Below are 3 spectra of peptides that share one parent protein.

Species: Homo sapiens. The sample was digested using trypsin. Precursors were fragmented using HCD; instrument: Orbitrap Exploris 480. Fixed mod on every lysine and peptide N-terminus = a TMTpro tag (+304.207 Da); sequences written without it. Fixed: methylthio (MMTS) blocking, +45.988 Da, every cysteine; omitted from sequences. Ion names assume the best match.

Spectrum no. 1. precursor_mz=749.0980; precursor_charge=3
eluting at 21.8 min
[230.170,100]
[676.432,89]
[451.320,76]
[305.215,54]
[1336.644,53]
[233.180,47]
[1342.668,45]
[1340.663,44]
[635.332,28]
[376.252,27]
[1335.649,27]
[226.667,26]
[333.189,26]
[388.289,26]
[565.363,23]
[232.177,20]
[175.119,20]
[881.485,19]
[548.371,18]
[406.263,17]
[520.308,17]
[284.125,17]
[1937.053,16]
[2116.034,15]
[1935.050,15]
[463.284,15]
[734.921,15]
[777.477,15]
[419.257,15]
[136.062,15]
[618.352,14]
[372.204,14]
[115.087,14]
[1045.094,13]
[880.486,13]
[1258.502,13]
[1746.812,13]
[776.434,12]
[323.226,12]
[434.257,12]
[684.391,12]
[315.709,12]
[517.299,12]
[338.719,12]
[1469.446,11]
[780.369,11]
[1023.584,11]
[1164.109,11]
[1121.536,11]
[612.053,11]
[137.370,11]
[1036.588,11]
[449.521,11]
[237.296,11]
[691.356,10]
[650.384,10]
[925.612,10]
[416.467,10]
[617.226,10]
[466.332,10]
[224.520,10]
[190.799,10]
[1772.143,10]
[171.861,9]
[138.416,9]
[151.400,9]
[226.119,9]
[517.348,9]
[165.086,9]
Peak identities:
m/z 451.320: y1 +K
m/z 676.432: y3 +PQ
m/z 338.719: y3++
m/z 777.477: y4 +T
m/z 406.263: b1 +T
m/z 463.284: b2 +G
m/z 520.308: b3 +G
m/z 684.391: b9++
m/z 734.921: b10++ +T
m/z 776.434: b11-H2O++
m/z 305.215: intact tag
Sequence: TGGKEAASGTTPQK, confident, 99%

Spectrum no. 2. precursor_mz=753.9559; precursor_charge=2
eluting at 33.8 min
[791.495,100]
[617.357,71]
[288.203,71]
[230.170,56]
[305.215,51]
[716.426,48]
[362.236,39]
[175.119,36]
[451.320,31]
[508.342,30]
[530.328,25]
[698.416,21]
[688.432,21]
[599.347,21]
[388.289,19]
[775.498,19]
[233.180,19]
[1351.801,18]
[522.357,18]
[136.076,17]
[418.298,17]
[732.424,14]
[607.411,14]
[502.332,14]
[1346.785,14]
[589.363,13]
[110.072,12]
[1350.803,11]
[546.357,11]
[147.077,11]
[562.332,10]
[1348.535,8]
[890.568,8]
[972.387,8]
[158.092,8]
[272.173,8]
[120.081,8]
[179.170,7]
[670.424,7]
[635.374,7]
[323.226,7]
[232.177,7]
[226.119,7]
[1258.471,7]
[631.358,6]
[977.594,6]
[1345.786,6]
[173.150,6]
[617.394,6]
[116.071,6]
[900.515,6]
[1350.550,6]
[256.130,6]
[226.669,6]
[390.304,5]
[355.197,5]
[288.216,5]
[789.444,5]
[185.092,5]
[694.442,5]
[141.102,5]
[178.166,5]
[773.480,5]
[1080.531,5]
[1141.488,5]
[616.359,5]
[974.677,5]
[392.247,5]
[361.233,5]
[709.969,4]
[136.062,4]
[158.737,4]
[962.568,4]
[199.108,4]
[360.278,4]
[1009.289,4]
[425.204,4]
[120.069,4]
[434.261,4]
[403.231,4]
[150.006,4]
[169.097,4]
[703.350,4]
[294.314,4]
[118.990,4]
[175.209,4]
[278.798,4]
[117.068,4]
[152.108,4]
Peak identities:
m/z 451.320: y1 +K
m/z 508.342: y2 +G
m/z 607.411: y3 +V
m/z 694.442: y4 +S
m/z 791.495: y5 +P
m/z 890.568: y6 +V
m/z 977.594: y7 +S
m/z 362.236: b1 +G
m/z 530.328: b3 +PA
m/z 617.357: b4 +S
m/z 716.426: b5 +V
m/z 900.515: b7 +PS
m/z 773.480: y5-H2O
m/z 599.347: b4-H2O
m/z 698.416: b5-H2O
m/z 502.332: a3
m/z 589.363: a4
m/z 688.432: a5
m/z 256.130: PAS internal
m/z 355.197: PASV internal
m/z 305.215: intact tag
Sequence: GPASVPSVGK, confident, 99%

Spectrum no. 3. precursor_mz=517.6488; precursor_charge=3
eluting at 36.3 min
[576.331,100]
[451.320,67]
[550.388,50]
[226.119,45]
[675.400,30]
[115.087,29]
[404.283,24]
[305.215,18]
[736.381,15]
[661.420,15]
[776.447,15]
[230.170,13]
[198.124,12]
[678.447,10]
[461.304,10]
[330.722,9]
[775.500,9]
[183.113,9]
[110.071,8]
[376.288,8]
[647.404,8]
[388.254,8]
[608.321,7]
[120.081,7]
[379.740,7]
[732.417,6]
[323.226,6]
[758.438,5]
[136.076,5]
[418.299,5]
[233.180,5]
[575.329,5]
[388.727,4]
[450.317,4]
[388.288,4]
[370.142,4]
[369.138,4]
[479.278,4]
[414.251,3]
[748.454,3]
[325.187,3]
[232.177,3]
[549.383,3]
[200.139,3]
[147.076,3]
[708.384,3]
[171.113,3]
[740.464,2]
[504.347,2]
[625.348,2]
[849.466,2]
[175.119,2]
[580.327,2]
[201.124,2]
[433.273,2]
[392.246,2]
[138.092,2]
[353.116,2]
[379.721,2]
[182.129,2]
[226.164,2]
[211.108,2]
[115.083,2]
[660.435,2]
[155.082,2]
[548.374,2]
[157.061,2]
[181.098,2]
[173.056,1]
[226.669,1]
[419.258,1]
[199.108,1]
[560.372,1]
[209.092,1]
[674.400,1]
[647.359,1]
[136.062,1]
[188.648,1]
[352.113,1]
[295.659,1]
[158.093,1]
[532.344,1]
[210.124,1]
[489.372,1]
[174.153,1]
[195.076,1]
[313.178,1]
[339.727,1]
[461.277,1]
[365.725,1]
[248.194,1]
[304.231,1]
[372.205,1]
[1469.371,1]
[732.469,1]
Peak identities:
m/z 451.320: y1 +K
m/z 226.164: y1++
m/z 550.388: y2 +V
m/z 678.447: y3 +Q
m/z 339.727: y3++
m/z 775.500: y4 +P
m/z 388.254: y4++
m/z 404.283: b1 +V
m/z 461.304: b2 +G
m/z 576.331: b3 +D
m/z 675.400: b4 +V
m/z 776.447: b5 +T
m/z 660.435: y3-H2O
m/z 661.420: y3-NH3
m/z 379.740: y4-NH3++
m/z 758.438: b5-H2O
m/z 376.288: a1
m/z 647.404: a4
m/z 748.454: a5
m/z 171.113: TP-CO internal
m/z 173.056: GD internal
m/z 181.098: TP-H2O internal
m/z 183.113: VT-H2O internal
m/z 198.124: PQ-CO internal
m/z 199.108: TP internal
m/z 201.124: VT internal
m/z 226.119: PQ internal
m/z 325.187: PQV internal
m/z 305.215: intact tag
Sequence: VGDVTPQVK, confident, 99%

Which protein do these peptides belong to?
Treacle protein (TCOF1, Q13428).

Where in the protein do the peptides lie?
VGDVTPQVK (245-253), GPASVPSVGK (843-852), TGGKEAASGTTPQK (1260-1273).

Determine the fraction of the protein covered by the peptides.
covered=33; length=1488 residues; coverage=2%